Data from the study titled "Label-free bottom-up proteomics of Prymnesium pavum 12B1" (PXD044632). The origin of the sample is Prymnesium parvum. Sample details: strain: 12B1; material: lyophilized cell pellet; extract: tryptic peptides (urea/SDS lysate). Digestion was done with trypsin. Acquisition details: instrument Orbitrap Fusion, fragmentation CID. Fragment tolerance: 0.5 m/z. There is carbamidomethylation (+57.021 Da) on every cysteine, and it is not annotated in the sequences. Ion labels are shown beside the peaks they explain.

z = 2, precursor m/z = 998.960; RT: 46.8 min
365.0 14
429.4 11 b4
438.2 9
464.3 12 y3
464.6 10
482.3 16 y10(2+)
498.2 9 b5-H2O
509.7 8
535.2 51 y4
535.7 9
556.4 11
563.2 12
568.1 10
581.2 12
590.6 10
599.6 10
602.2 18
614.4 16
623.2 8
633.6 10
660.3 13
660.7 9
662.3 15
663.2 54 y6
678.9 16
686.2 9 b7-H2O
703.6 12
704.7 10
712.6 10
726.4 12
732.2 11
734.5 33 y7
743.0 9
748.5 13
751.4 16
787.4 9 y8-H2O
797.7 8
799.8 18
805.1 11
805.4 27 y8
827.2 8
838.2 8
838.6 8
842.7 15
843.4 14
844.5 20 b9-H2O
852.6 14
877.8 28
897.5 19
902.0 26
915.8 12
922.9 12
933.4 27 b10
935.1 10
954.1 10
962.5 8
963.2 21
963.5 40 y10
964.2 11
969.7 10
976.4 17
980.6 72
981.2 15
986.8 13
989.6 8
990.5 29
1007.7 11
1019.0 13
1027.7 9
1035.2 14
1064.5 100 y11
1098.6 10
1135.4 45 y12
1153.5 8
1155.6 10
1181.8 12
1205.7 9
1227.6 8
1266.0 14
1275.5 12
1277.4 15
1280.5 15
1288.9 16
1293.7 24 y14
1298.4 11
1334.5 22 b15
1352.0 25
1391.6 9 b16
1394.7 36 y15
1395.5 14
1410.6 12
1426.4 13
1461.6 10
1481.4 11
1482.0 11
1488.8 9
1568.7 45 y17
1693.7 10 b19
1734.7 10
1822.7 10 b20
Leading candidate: LESVSSTGTATGTAAGAACER
Est. probability: 99%
Modified residues: only the fixed ones | Molecular formula: C78H133N25O34S | Calculated monoisotopic mass: 1995.9167 Da | Share of listed intensity explained: 37% | Cleavages seen: 14 of 20 | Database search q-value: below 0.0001 | Source protein: Protein MON2 homolog (AB1Y20_007511, A0AB34IZ11) | Residues the ladder does not order: L1-V4, G8-T9, G12-T13